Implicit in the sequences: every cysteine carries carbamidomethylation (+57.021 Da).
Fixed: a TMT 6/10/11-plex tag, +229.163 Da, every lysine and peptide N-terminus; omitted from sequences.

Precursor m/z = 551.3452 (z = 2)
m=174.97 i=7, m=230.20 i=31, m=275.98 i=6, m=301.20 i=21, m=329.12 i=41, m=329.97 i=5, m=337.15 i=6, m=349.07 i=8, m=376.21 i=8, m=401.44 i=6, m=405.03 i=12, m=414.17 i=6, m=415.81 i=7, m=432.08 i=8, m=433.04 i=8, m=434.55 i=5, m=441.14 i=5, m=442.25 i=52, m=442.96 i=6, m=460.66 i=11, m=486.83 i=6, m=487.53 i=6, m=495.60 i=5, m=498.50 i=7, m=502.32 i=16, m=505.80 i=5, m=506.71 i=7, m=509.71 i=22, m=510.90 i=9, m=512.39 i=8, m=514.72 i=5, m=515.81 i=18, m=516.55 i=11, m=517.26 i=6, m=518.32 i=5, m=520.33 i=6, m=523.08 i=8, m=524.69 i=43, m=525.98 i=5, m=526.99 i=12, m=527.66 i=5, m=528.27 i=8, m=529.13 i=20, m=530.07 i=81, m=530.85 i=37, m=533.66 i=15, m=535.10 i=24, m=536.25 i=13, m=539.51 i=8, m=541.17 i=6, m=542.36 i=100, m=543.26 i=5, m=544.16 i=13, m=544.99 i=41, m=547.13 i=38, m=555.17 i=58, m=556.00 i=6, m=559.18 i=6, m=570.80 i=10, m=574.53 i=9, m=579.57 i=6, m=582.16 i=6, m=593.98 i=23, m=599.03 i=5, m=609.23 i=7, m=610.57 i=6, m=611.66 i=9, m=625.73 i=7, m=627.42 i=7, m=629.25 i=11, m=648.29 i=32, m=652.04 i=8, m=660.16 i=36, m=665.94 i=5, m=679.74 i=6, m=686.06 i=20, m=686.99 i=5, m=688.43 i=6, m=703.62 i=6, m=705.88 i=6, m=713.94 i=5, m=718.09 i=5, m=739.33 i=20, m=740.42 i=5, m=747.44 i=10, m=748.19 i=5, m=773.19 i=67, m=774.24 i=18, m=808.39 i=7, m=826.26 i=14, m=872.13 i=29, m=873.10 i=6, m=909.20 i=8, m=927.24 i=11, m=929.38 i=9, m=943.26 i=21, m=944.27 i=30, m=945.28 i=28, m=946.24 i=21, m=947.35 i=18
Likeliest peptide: VLLPSSTR
Est. probability: 99%
Mods: only the fixed ones; Molecular formula: C46[13C]4H89N12[15N]O14; Intensity explained: 36%; Bond coverage: 6 of 7; Taxon: Mus musculus; Observed mass: 1100.676 Da
Labelled peaks:
y1	174.97
y2	275.98
a1	301.20
b1	329.12
a2	414.17
y4-H2O	432.08
b2	442.25
y5-H2O	529.13
parent-H2O 2+	542.36
y5	547.13
b3	555.17
b3 13C	556.00
y6	660.16
b5	739.33
b5 13C	740.42
y7	773.19
y7 13C	774.24
b6-H2O	808.39
b6	826.26
b7	927.24

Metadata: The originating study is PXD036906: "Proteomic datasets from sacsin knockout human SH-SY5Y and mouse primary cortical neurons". Biological source: Mus musculus. The sample was digested using trypsin. The method of fragmentation was CID. Fragments were measured at unit resolution, so match them within 0.5 m/z.